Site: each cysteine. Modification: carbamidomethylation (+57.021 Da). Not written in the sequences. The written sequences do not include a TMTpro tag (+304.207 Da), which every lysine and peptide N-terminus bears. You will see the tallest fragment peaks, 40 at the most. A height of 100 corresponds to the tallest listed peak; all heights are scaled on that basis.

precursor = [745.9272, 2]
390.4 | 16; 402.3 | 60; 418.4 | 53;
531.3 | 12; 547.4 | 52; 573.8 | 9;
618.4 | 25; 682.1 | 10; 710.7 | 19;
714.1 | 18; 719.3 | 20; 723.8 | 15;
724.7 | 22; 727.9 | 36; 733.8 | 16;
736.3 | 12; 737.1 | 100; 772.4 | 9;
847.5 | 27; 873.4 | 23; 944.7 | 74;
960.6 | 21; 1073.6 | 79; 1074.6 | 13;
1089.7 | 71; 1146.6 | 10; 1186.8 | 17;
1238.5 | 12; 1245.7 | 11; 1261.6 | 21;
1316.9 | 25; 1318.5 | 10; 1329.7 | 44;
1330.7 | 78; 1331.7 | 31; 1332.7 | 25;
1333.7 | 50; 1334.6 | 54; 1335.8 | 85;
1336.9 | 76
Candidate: LEATQLEGVAR 0.99
Modifications: only the fixed ones; Monoisotopic mass: 1489.8425 Da; Error: -1.8 ppm; Protein: Msx2-interacting protein (SPEN, Q96T58); Location: 3555-3565; Neutral mass: 1489.840 Da; Residues whose order the peaks leave open: none
Peaks accounted for: 402.3 y4, 531.3 y5, 772.4 y7, 873.4 y8, 944.7 y9, 1073.6 y10, 418.4 b1, 547.4 b2, 618.4 b3, 847.5 b5, 960.6 b6, 1089.7 b7, 1146.6 b8, 1245.7 b9, 1316.9 b10, 390.4 a1, 737.1 p-H2O++, 1074.6 y10 M+1

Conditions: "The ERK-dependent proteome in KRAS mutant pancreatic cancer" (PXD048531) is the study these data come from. Origin (species): Homo sapiens. Experimental condition: material: cultured cells; health: pancreatic ductal adenocarcinoma (KRAS mutant); extract: total peptides (global proteome); multiplexed conditions: SCH772984 1 uM vs vehicle (DMSO), 1 h and 24 h; fraction: 15. Digest: trypsin. Recorded with CID fragmentation (instrument: Orbitrap Fusion Lumos). Fragments were measured at unit resolution, so match them within 0.5 m/z.